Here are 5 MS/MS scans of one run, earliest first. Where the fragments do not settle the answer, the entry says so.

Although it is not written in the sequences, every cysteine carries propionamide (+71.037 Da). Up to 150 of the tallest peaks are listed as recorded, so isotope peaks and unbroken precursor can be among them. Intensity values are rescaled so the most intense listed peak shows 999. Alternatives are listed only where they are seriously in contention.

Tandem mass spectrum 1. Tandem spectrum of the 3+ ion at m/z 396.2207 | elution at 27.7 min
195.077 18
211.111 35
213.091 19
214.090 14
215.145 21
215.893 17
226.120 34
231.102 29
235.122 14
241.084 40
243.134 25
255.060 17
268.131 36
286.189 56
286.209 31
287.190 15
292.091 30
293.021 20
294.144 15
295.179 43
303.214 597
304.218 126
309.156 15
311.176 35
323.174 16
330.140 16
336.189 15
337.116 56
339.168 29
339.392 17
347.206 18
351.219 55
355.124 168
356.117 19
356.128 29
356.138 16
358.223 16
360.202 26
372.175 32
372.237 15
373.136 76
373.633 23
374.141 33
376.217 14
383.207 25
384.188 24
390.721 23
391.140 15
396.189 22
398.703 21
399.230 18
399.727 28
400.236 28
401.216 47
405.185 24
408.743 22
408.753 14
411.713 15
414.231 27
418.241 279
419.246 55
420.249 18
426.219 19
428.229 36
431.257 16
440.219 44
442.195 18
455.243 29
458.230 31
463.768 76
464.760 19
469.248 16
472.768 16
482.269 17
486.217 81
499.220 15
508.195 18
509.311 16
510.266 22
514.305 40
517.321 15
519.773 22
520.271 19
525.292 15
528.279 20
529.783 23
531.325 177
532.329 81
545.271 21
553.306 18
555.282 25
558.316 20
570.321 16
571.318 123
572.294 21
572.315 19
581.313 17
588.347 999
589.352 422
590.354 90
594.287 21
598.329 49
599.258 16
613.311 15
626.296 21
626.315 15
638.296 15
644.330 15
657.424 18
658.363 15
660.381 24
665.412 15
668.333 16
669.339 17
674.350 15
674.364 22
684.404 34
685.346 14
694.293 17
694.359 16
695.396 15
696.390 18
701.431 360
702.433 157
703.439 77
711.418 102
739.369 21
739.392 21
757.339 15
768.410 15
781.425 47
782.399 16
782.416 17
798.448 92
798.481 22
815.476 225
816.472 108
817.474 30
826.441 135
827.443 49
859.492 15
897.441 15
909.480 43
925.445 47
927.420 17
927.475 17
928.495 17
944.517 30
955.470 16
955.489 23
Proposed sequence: LEENLGIDKR, 99%
Calculated mass: 1185.6354 Da
Precursor neutral mass: 1185.640 Da
Specificity: one end was not made by the enzyme
Annotated peaks: 243.13 [b2], 286.19 [y2-NH3], 287.19 [y2-NH3 M+1], 303.21 [y2], 304.22 [y2 M+1], 351.22 [y6++], 355.12 [int. EEN-H2O], 356.13 [int. EEN-H2O M+1], 372.18 [b3], 373.14 [int. EEN], 374.14 [int. EEN M+1], 399.73 [y7-NH3++], 401.22 [y3-NH3], 418.24 [y3], 419.25 [y3 M+1], 420.25 [y3 M+2], 486.22 [b4], 528.28 [y9-H2O++], 531.33 [y4], 532.33 [y4 M+1], 571.32 [y5-NH3], 588.35 [y5], 589.35 [y5 M+1], 590.35 [y5 M+2], 684.40 [y6-NH3], 701.43 [y6], 702.43 [y6 M+1], 703.44 [y6 M+2], 798.45 [y7-NH3], 815.48 [y7], 944.52 [y8]

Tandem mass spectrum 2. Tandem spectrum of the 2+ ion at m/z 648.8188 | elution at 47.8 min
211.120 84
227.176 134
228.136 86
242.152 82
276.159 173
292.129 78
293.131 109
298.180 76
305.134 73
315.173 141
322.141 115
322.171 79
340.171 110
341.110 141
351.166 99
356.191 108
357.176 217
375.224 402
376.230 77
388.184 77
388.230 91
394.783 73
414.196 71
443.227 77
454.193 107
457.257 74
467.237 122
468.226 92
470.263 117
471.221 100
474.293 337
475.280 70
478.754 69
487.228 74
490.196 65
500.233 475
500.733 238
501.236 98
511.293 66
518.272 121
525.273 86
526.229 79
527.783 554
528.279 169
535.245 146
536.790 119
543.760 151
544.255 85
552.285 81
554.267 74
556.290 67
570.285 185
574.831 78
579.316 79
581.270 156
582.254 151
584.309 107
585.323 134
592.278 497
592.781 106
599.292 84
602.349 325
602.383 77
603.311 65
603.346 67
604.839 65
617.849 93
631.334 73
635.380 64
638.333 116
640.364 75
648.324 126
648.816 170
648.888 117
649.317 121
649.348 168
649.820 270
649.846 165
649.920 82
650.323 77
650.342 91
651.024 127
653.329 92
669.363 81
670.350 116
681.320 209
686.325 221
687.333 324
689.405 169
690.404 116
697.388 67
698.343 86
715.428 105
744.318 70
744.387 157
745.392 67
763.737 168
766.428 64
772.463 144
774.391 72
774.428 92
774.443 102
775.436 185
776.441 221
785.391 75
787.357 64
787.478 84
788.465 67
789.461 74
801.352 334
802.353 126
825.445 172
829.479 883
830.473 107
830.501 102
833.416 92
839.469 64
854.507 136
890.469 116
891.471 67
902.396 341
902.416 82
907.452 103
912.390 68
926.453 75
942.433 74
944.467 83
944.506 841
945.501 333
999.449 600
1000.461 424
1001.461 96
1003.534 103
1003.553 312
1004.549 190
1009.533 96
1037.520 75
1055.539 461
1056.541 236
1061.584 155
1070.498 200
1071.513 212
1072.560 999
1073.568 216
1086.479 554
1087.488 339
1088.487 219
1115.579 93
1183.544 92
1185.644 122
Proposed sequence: LPSPTDSNFYR, 99%
Calculated mass: 1295.6146 Da
Precursor neutral mass: 1295.623 Da
Specificity: one end was not made by the enzyme
Annotated peaks: 298.18 [b3], 467.24 [y3-H2O], 468.23 [y3-NH3], 500.23 [y8++], 500.73 [y8++ M+1], 501.24 [y8++ M+2], 592.28 [y10++], 592.78 [y10++ M+1], 599.29 [y4], 648.82 [p++], 649.32 [p++ M+1], 686.33 [y5], 698.34 [b7], 801.35 [y6], 802.35 [y6 M+1], 902.40 [y7], 942.43 [b9-NH3], 999.45 [y8], 1000.46 [y8 M+1], 1001.46 [y8 M+2], 1086.48 [y9], 1087.49 [y9 M+1], 1088.49 [y9 M+2], 1183.54 [y10]

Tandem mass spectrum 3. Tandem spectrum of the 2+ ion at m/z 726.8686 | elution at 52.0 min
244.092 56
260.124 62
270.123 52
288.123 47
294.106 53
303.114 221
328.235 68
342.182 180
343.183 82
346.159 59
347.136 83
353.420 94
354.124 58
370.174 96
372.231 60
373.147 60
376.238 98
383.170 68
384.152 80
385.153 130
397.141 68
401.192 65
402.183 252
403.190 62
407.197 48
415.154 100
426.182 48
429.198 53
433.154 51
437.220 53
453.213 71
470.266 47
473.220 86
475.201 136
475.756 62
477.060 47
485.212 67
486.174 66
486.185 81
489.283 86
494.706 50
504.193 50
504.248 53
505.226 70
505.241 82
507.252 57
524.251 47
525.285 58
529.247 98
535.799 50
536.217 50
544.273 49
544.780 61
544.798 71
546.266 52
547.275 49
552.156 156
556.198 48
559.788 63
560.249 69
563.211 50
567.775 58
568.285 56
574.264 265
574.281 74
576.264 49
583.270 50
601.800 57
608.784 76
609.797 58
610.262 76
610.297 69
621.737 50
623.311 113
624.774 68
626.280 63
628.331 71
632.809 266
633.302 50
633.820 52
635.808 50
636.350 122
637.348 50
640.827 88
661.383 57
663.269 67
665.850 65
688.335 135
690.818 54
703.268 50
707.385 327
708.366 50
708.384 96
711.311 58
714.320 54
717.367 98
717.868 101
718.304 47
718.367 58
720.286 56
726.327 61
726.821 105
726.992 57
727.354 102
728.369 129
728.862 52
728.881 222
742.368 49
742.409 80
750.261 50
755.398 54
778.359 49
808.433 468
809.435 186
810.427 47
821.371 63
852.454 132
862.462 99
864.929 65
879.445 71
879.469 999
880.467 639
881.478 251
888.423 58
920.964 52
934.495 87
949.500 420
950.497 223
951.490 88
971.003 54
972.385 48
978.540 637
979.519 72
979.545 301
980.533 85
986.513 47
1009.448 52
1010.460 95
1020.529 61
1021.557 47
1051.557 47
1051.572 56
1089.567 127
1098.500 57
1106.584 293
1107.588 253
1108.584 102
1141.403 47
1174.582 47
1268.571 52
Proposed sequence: TACQVATAFNLSR, 99%
Calculated mass: 1451.7191 Da
Precursor neutral mass: 1451.723 Da
Specificity: one end was not made by the enzyme
Annotated peaks: 347.14 [b3], 402.18 [int. CQV], 403.19 [int. CQV M+1], 473.22 [int. ACQV], 475.20 [b4], 489.28 [y4], 544.80 [y10-H2O++], 574.26 [b5], 636.35 [y5], 637.35 [y5 M+1], 640.83 [y11++], 707.39 [y6], 708.38 [y6 M+1], 717.87 [p-H2O++], 718.37 [p-H2O++ M+1], 808.43 [y7], 809.44 [y7 M+1], 879.47 [y8], 880.47 [y8 M+1], 881.48 [y8 M+2], 978.54 [y9], 979.55 [y9 M+1], 1089.57 [y10-NH3], 1106.58 [y10], 1107.59 [y10 M+1], 1108.58 [y10 M+2]

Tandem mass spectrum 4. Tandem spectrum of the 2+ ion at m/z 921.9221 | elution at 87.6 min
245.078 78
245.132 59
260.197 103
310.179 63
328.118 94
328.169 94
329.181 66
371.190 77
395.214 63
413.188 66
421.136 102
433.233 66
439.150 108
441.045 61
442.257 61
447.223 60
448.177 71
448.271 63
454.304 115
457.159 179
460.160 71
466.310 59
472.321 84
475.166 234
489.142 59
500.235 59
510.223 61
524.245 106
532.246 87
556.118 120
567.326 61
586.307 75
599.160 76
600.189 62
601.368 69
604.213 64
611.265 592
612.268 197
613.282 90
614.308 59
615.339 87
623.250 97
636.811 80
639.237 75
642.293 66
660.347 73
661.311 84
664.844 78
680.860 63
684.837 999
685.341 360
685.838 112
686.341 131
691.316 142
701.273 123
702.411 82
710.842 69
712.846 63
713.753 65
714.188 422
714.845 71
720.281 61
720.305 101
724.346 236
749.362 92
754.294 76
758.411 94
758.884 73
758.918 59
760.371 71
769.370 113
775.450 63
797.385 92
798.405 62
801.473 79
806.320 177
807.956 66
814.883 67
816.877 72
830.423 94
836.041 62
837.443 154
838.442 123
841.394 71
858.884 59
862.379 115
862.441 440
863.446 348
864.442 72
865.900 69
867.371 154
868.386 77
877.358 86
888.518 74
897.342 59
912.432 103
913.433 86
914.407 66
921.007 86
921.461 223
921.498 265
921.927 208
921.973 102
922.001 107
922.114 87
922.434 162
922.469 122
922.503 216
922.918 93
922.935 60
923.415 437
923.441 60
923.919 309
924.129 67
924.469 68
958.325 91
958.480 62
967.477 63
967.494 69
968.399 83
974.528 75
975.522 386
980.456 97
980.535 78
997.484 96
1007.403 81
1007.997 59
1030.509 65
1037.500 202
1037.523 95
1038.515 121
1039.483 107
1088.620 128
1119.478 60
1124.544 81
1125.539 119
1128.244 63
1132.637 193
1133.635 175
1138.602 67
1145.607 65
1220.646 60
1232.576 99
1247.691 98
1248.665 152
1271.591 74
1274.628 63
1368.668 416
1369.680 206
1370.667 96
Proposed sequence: EDTEPFSAELLSAM(ox)MR, 55%; else EDTEPFSAELLSAMM(ox)R, 45%
Precursor neutral mass: 1841.830 Da
Annotated peaks under the best match: 245.08 [b2], 328.12 [b3-H2O], 457.16 [b4-H2O], 475.17 [b4], 611.27 [y5], 612.27 [y5 M+1], 660.35 [y6-CH4SO], 684.84 [y12++], 685.34 [y12++ M+1], 685.84 [y12++ M+2], 686.34 [y12++ M+3], 701.27 [b6-H2O], 724.35 [y6], 749.36 [y13++], 806.32 [b7], 837.44 [y7], 838.44 [y7 M+1], 877.36 [b8], 1037.52 [y9], 1119.48 [b10], 1124.54 [y10], 1232.58 [b11], 1271.59 [y11], 1368.67 [y12], 1369.68 [y12 M+1]

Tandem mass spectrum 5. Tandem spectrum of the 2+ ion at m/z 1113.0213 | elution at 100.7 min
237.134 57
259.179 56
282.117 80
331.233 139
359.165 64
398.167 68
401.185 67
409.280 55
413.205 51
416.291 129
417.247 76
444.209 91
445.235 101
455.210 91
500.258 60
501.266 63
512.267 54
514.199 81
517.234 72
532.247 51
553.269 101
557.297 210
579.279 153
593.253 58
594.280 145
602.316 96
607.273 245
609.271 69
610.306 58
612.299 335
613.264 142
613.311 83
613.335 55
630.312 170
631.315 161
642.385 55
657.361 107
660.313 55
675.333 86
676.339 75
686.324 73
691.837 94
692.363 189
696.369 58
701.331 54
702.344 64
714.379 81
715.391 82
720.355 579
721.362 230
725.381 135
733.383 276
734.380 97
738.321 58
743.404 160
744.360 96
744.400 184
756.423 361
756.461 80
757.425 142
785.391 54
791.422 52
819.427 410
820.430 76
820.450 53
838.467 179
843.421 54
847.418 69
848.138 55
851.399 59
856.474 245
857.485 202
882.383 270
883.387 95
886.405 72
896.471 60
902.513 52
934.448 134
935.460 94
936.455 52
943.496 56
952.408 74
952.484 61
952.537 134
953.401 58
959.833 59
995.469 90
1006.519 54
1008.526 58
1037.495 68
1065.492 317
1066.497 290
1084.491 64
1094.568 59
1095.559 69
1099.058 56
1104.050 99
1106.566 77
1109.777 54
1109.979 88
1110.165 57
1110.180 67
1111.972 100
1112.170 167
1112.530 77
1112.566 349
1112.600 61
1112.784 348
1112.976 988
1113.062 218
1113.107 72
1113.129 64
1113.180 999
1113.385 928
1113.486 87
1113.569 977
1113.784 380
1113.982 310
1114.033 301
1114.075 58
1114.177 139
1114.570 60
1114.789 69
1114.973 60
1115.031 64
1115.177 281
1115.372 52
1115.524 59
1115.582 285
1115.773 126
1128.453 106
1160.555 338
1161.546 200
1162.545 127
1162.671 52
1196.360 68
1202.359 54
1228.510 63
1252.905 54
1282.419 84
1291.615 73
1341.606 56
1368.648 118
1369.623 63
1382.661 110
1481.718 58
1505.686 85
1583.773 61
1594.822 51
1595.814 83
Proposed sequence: YSDQLIVDMPTDNPELDLF, 90%
Calculated mass: 2224.0246 Da
Precursor neutral mass: 2224.028 Da
Specificity: one end was not made by the enzyme
Annotated peaks: 444.21 [int. SDQL], 579.28 [a5], 607.27 [b5], 692.36 [a6], 702.34 [b6-H2O], 720.36 [b6], 721.36 [b6 M+1], 733.38 [y6], 734.38 [y6 M+1], 819.43 [b7], 820.43 [b7 M+1], 847.42 [y7], 934.45 [b8], 935.46 [b8 M+1], 936.46 [b8 M+2], 1037.50 [a9], 1065.49 [b9], 1066.50 [b9 M+1], 1160.56 [y10], 1291.62 [y11], 1505.69 [y13]

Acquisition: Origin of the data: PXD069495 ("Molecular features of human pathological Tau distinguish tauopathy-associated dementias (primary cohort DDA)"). The sample originates from Homo sapiens. Recorded for this sample: material: cerebral cortex; clinical group: Alzheimer disease; extract: sarkosyl-insoluble fraction. The digesting enzyme was trypsin. Instrument | timsTOF Pro.